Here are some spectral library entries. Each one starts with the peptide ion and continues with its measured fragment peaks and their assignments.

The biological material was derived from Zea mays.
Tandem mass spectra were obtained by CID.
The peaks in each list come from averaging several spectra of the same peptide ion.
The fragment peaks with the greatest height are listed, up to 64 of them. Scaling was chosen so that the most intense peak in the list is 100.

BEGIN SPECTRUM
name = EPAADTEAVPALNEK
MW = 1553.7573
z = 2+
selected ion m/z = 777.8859
Peak m/z | I (%) | ion
----- | ----- | -----
252.128 | 9 | 
323.167 | 5 | 
390.189 | 13 | y3
466.183 | 8 | b5-H2O
467.194 | 5 | b5-H2O 13C
516.224 | 6 | 
525.258 | 3 | int PALNE
549.223 | 8 | 
567.230 | 21 | b6-H2O
574.312 | 9 | y5
585.243 | 8 | b6
586.243 | 9 | 
588.816 | 6 | 
653.345 | 7 | y6-H2O
654.335 | 10 | y6-NH3
656.285 | 8 | 
671.361 | 100 | y6
678.261 | 20 | 
696.275 | 20 | b7-H2O
702.388 | 8 | 
713.347 | 12 | y14 2+
714.289 | 6 | b7
715.276 | 3 | 
727.332 | 6 | 
744.681 | 68 | 
745.013 | 55 | 
749.301 | 12 | 
759.867 | 10 | 
767.307 | 36 | b8-H2O
770.429 | 19 | y7
785.313 | 7 | b8
832.351 | 25 | 
841.465 | 38 | y8
848.360 | 8 | 
866.376 | 14 | b9-H2O
884.390 | 19 | b9
901.418 | 11 | 
970.511 | 13 | y9
971.502 | 11 | y9 13C
1002.469 | 5 | 
1071.558 | 15 | y10
1089.504 | 7 | 
1186.581 | 13 | y11
1400.679 | 2 | 
END SPECTRUM
Conf.: very strong, 99%

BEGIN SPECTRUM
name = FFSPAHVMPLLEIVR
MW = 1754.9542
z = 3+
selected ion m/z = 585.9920
Peak m/z | I (%) | ion
----- | ----- | -----
267.144 | 22 | a2
295.139 | 12 | b2
382.169 | 7 | b3
387.265 | 7 | y3
393.181 | 9 | int SPAH
405.217 | 7 | int PAHV
420.265 | 8 | y7 2+
464.253 | 7 | 
492.248 | 15 | 
516.306 | 22 | y4
603.845 | 17 | y10 2+
623.287 | 17 | 
629.388 | 33 | y5
639.313 | 8 | 
639.364 | 6 | y11 2+
687.314 | 7 | b6
687.890 | 29 | y12 2+
731.406 | 100 | y13 2+
742.473 | 12 | y6
786.382 | 10 | b7
795.932 | 4 | y14-H2O 2+
804.938 | 34 | y14 2+
833.423 | 4 | 
839.522 | 68 | y7
917.419 | 13 | b8
970.562 | 32 | y8
1069.628 | 16 | y9
1127.558 | 5 | b10
END SPECTRUM
Conf.: very strong, 99%